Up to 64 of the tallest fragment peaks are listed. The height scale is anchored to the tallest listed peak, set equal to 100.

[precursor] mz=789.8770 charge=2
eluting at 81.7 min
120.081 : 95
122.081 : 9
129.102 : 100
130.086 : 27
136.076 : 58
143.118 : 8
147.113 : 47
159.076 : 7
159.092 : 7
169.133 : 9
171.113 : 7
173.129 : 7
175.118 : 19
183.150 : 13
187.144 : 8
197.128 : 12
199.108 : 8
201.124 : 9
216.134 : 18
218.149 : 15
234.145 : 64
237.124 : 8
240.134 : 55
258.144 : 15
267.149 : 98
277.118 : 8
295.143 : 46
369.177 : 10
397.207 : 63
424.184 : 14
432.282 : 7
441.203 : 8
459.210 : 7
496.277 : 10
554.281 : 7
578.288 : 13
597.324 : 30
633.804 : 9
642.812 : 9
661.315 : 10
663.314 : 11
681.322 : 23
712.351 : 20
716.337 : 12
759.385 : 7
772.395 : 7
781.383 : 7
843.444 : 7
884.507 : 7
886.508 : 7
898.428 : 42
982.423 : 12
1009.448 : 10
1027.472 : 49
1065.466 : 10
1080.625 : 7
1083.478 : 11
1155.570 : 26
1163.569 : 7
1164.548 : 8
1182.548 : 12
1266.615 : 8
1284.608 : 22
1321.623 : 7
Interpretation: FFEKEWDTVYSK
ID confidence: 99%
Modifications: none | Formula: C76H103N15O22 | Precursor neutral mass: 1577.739 Da
Annotated peaks:
120.08  F immonium
129.10  y1-18
130.09  y1-17
136.08  Y immonium
147.11  y1
159.09  W immonium
173.13  TV-28 internal
201.12  TV internal
216.13  y2-18
234.15  y2
240.13  EK-18 internal
258.14  EK internal
267.15  a2
277.12  FE internal
295.14  b2
397.21  y3
424.18  b3
441.20  y7-17^2+
496.28  y4
578.29  y9^2+
597.32  y5
633.80  y10-18^2+
642.81  y10^2+
663.31  b5-18
681.32  b5
712.35  y6
716.34  y11^2+
898.43  y7
982.42  b7
1027.47  y8
1065.47  b8-18
1083.48  b8
1155.57  y9
1164.55  b9-18
1182.55  b9
1284.61  y10

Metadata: The sample: method: Q Exactive HF. The digesting enzyme was trypsin. Fragmented by HCD.